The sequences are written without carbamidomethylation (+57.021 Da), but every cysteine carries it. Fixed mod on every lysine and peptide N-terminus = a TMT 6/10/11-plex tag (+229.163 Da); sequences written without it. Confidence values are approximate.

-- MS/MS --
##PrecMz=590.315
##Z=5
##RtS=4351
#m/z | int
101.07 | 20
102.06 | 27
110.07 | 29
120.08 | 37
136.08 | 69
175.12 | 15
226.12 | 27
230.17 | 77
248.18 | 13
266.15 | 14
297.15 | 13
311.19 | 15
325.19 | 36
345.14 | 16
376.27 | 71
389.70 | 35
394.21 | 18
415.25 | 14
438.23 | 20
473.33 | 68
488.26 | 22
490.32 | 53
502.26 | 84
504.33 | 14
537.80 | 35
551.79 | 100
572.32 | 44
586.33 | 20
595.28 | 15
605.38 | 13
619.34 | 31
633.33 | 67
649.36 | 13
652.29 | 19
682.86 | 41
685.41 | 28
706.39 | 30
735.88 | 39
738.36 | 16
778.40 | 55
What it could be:
* GQPHEPQVYVLPPAQEELSENK 0.99
Backbone bonds with an ion: 12 of 21 | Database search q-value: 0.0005 | Measured neutral mass: 2946.539 Da
Explained peaks: 101.07 (imm Q); 102.06 (imm E); 110.07 (imm H); 136.08 (imm Y); 226.12 (int QP); 230.17 (cleaved tag); 266.15 (int PPA); 297.15 (int PAQ); 325.19 (b4 2+); 376.27 (y1); 389.70 (b5 2+); 394.21 (int PPAQ); 415.25 (b2); 438.23 (b6 2+); 490.32 (y2); 502.26 (b7 2+); 551.79 (b8 2+); 633.33 (b9 2+); 649.36 (b4); 652.29 (int PPAQEE); 682.86 (b10 2+); 706.39 (y4); 735.88 (y11 2+); 778.40 (b5)

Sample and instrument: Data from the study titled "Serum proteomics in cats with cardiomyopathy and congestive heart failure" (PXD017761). The sample was taken from Felis catus. The study looks for serum protein biomarkers of feline primary cardiomyopathy with congestive heart failure. Serum from cats with cardiomyopathy and congestive heart failure, cats with asymptomatic cardiomyopathy and healthy cats was compared by TMT-based quantitative proteomics. Each run is a TMT sixplex pool of five samples plus a pooled internal standard. Sample conditions: material: serum. The proteins had been digested by trypsin. Run on Q Exactive.